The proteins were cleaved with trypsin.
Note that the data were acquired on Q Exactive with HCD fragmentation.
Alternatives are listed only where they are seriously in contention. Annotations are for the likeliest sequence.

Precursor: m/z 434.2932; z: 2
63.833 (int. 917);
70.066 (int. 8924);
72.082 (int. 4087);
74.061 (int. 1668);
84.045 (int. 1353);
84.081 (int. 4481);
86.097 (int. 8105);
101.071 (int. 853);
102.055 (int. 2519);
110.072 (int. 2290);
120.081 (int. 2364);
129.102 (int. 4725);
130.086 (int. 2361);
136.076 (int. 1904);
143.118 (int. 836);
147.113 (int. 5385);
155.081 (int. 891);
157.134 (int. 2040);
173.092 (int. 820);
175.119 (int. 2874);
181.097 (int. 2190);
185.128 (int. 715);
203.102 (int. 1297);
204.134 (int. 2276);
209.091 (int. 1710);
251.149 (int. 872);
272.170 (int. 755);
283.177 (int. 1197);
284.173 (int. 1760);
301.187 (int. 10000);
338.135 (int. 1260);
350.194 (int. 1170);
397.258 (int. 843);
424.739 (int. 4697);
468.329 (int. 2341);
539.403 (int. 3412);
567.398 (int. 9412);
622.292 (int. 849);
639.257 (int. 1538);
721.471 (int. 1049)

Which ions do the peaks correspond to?
y1+ (147.113), y2+ (204.134), y3+ (301.187), b4+ (468.329), b5+ (567.398), b7+ (721.471), y1-H2O+ (129.102), y1-NH3+ (130.086), y3-H2O+ (283.177), a5+ (539.403), int PG (155.081), imm(P) (70.066), imm(V) (72.082), imm(K-NH3) (84.081), imm(L/I) (86.097)

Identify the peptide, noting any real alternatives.
RVIVVPGK
Confidence in the match: 0.98
Lower-ranked matches: none in contention

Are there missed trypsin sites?
Yes: after R1 (1 in all).